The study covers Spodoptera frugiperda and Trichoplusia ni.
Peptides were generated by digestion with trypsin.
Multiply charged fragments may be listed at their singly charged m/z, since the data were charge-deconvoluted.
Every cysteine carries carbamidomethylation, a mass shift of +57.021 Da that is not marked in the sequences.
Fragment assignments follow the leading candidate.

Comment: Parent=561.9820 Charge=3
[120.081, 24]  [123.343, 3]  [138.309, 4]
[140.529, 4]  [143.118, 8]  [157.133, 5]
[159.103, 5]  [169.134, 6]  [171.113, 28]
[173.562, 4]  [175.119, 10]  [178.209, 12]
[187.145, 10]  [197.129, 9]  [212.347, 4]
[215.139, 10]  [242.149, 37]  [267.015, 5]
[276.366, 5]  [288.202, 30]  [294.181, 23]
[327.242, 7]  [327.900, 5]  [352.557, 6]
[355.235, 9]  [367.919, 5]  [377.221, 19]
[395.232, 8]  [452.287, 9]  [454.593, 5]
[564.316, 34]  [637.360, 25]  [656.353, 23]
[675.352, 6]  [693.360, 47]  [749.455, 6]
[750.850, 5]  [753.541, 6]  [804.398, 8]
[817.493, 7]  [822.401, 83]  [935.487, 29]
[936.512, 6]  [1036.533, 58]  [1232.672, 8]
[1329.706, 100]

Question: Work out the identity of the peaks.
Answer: y1 +R (175.119); y2 +L (288.202); y4 +FE (564.316); y5 +E (693.360); y6 +E (822.401); y7 +L (935.487); y8 +T (1036.533); y11 +PPV (1329.706); b2 +VA (171.113); b3 +A (242.149); b4 +I (355.235); b5 +P (452.287); b8 +PVT (749.455); y5-H2O (675.352); y11-H2O²⁺ (656.353); a2 (143.118); a4 (327.242); internal PV-CO (169.134); internal TL-CO (187.145); internal PV (197.129); internal TL (215.139); internal PPV (294.181); internal PPVT (395.232); internal PPVTLE (637.360); imm F (120.081)

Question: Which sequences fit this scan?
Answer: VAAIPPVTLEEFELR (very strong, 99%)

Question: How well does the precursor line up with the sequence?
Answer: Computed m/z 561.9821, giving -0.1 ppm error.

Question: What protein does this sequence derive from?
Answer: Zinc finger protein 622 (LOC113492620, A0A7E5VCG3, Trichoplusia ni), residues 37 to 51.

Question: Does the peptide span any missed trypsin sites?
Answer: No missed cleavages.

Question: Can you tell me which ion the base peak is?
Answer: Ion y11 is the peak at m/z 1329.706: the last 11 residues (PPVTLEEFELR), charge 1+.